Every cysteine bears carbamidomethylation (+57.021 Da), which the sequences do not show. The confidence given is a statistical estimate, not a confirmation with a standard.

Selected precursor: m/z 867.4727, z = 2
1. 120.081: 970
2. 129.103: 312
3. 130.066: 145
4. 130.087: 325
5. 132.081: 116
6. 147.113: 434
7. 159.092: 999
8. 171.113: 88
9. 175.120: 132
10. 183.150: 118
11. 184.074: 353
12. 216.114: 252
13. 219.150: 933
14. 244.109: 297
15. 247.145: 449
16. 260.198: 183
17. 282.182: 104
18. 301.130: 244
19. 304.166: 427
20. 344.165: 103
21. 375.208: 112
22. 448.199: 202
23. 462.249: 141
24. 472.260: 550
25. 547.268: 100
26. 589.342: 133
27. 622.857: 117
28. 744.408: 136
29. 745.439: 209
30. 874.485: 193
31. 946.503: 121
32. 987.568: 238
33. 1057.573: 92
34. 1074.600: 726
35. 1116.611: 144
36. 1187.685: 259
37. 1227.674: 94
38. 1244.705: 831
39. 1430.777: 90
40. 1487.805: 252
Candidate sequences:
1. VFGWGLSLERPTMIK [confident]
Mods: none
Monoisotopic mass: 1732.9334 Da
Mass error: -1.5 ppm
Intensity explained: 82%
Bonds covered: 11 of 14
From protein: Phenylalanine--tRNA ligase alpha subunit (NCU05095, Q1K5N8)
Residues: 473-487
Observed mass: 1732.931 Da
Residues whose order the peaks leave open: V1-F2, P11-M13
Peaks accounted for: {"imm F": 120.081, "y1-H2O": 129.103, "y1-NH3": 130.087, "y1": 147.113, "imm W": 159.092, "GL internal": 171.113, "GW-CO internal": 216.114, "a2": 219.150, "GW internal": 244.109, "b2": 247.145, "y2": 260.198, "GWG internal": 301.130, "b3": 304.166, "FGWG internal": 448.199, "b5": 547.268, "y5": 589.342, "y11 2+": 622.857, "y13 2+": 744.408, "y6": 745.439, "y7": 874.485, "y8": 987.568, "y9-NH3": 1057.573, "y9": 1074.600, "y10": 1187.685, "y11-NH3": 1227.674, "y11": 1244.705, "y12": 1430.777, "y13": 1487.805}

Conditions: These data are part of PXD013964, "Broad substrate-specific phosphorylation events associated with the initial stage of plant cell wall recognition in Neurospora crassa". Taxonomy: Neurospora crassa. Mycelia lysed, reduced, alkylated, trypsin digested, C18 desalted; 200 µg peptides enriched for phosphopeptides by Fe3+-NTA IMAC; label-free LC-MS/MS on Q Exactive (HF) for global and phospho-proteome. Sample details: strain: FGSC 2489; genotype: wild type; medium: Vogel's salts, pre-grown on 2% sucrose; treatment: D-xylose; dose: 2 mM; time: 2 minute. Protease: trypsin.